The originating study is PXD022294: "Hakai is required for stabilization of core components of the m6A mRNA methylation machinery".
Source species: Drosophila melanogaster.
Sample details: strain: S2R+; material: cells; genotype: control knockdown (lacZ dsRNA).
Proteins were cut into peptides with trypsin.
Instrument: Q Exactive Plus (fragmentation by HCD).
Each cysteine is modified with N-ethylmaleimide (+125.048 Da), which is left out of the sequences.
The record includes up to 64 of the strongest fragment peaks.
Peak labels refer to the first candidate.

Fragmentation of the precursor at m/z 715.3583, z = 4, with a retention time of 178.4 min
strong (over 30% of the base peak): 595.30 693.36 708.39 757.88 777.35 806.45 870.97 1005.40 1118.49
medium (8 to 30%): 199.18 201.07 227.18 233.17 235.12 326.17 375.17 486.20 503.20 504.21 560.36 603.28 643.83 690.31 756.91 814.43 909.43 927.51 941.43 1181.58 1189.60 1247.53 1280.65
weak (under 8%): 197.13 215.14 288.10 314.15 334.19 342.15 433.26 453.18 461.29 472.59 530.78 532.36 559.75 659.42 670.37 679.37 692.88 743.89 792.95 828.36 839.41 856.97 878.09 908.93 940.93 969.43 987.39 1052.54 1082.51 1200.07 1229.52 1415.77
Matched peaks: 197.13 = PV internal, 199.18 = a2, 227.18 = b2, 235.12 = PH internal, 314.15 = LC-CO internal, 326.17 = EPV internal, 334.19 = PHV internal, 342.15 = LC internal, 375.17 = y2, 433.26 = PHVV internal, 461.29 = b4, 472.59 = b12 3+, 486.20 = y3-H2O, 503.20 = y7 2+, 504.21 = y3, 532.36 = a5, 559.75 = y8 2+, 560.36 = b5, 603.28 = y4, 659.42 = b6, 690.31 = y5, 708.39 = b12 2+, 756.91 = b13 2+, 777.35 = y6, 806.45 = b14 2+, 870.97 = b15 2+, 878.09 = y21 3+, 927.51 = b16 2+, 987.39 = y7-H2O, 1005.40 = y7, 1118.49 = y8, 1229.52 = y9-H2O, 1247.53 = y9, 1415.77 = b12
Proposed peptide: ILPHVVLNERDEPVELCSSVECK [99%]
Modified residues: only the fixed ones | Chemical formula: C124H200N32O41S2 | Calculated monoisotopic mass: 2857.3990 Da | Explained intensity: 66% | Backbone bonds with an ion: 14 of 22 | Taxon: Drosophila melanogaster | Neutral mass: 2857.404 Da | Order taken from the database: P3-H4, L7-E12, C22-K23